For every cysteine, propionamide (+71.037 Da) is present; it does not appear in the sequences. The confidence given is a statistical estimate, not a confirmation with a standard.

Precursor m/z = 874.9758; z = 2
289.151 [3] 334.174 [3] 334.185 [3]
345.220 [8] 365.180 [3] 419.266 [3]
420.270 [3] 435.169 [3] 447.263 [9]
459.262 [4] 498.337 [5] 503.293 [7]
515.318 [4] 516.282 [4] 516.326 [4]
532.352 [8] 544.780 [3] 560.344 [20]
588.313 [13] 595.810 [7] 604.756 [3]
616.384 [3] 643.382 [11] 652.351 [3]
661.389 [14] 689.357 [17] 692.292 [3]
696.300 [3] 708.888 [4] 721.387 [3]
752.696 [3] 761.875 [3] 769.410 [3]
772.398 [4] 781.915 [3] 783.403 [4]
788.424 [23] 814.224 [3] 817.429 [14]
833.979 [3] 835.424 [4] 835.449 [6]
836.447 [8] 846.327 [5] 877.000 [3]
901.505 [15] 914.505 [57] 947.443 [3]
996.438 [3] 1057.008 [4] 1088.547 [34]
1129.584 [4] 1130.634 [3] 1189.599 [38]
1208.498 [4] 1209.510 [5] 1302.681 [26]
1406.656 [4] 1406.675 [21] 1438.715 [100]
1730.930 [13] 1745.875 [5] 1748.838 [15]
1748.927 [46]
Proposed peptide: LGYILTCPSNLGTGLR
Posterior probability: 99%
Molecular formula: C77H129N21O23S
Theoretical neutral mass: 1747.9291 Da
Bonds covered: 8 of 15
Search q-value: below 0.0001
Precursor neutral mass: 1747.937 Da
Peak annotations: b3 = 334.174; y3 = 345.220; a4 = 419.266; b4 = 447.263; y5 = 503.293; a5 = 532.352; y10²⁺ = 544.780; b5 = 560.344; y6 = 616.384; b6-H2O = 643.382; b6 = 661.389; b7-H2O = 817.429; b7 = 835.449; y9 = 914.505; y10 = 1088.547; y11 = 1189.599; y12 = 1302.681; prec = 1748.927

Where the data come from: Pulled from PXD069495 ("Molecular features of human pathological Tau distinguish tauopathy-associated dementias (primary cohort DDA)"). Sample: Homo sapiens. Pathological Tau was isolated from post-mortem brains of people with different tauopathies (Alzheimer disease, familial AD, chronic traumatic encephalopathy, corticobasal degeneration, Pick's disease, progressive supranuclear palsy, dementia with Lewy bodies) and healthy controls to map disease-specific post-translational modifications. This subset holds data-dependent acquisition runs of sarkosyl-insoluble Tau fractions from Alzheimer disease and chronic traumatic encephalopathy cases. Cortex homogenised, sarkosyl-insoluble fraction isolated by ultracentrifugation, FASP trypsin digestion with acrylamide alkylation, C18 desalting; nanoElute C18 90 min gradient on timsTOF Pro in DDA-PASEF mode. Sample conditions: material: cerebral cortex; clinical group: chronic traumatic encephalopathy; extract: sarkosyl-insoluble fraction. The peptides come from proteins digested with trypsin. Spectra were acquired on timsTOF Pro.